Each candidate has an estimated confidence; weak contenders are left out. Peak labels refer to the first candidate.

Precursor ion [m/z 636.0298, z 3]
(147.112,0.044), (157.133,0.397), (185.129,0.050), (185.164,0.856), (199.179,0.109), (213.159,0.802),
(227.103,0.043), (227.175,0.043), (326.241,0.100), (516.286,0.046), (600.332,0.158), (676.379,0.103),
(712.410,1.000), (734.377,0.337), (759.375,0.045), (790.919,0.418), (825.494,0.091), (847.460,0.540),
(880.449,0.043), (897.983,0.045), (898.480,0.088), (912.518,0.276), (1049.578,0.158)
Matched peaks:
- y_4, 516.29
- y_6, 712.41
- y_7, 825.49
- y_8, 912.52
- y_9, 1049.58
- y_13^2, 734.38
- y_14^2, 790.92
- y_15^2, 847.46
- b_2, 213.16
- b_3, 326.24
- a_2, 185.16
- LL-CO internal, 199.18
- LL internal, 227.18
Potential peptides: {"VLLLTDTTHSIPVQVNR": "very strong"}
Theoretical neutral mass: 1905.0684 Da | Error: -0.4 ppm | Intensity explained: 82% | Protein's organism: Pseudomonas putida

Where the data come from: Species sampled: Pseudomonas putida KT2440. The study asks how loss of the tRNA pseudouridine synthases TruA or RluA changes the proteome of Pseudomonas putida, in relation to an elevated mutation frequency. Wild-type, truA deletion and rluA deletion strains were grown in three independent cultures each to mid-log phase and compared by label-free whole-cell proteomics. The digest was prepared with trypsin. Run on LTQ Orbitrap XL.